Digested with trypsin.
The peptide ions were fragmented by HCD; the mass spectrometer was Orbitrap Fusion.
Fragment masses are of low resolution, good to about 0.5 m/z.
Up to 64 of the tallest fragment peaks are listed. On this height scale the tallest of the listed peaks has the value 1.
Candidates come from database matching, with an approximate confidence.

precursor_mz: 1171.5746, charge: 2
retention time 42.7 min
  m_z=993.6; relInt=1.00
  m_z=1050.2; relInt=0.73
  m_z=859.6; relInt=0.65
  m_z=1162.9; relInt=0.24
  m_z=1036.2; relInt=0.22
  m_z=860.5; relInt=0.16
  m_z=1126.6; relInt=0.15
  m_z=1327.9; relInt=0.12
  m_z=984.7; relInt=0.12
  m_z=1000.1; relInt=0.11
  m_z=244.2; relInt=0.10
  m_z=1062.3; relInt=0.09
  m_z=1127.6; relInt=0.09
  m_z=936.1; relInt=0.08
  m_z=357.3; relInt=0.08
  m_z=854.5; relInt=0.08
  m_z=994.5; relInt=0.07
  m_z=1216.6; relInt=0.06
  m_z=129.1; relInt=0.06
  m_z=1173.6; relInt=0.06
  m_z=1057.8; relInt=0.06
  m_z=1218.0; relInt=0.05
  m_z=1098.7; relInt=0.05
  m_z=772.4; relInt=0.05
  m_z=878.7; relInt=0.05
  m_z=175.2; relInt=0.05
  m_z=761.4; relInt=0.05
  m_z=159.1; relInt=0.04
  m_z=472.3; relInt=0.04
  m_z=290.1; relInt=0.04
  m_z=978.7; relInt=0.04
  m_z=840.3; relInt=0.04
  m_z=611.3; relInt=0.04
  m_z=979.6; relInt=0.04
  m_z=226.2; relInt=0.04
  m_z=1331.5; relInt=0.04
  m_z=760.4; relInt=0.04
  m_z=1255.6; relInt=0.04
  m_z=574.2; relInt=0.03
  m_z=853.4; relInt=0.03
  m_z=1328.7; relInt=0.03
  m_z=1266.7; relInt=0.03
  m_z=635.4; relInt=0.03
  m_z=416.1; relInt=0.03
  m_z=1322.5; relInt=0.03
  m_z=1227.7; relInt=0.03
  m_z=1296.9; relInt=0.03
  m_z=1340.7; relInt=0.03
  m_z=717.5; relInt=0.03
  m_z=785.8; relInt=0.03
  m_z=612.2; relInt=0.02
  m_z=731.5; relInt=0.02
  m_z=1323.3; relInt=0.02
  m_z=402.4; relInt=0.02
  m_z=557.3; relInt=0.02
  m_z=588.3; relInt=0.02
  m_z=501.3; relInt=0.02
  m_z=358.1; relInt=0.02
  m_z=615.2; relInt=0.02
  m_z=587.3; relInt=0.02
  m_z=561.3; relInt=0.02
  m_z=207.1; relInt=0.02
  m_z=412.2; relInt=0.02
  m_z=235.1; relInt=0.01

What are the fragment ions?
993.6 -> b(16) 2+ or b(8)-H2O, 1050.2 -> b(17) 2+, 1162.9 -> precursor-H2O 2+, 1126.6 -> b(9), 984.7 -> b(16)-H2O 2+, 1000.1 -> y(16) 2+, 244.2 -> y(2), 1127.6 -> b(9) isotope, 936.1 -> b(15) 2+, 357.3 -> y(3), 1216.6 -> y(10), 129.1 -> y(1)-H2O, 1057.8 -> y(17) 2+, 772.4 -> y(6), 761.4 -> b(6), 472.3 -> y(4), 226.2 -> y(2)-H2O, 635.4 -> y(5), 1227.7 -> b(10), 1340.7 -> b(11), 588.3 -> b(5)-NH3, 358.1 -> y(3) isotope, 587.3 -> b(5)-H2O

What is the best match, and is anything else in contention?
VEDFNRHLDTLTEHYDIPK
Probability: 99%

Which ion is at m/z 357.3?
The m/z 357.3 peak is y(3), meaning the last 3 residues (IPK), charge 1+.

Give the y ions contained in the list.
y2, y3, y4, y5, y6, y10, y16 and y17.

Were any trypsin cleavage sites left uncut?
missed=1; after R6.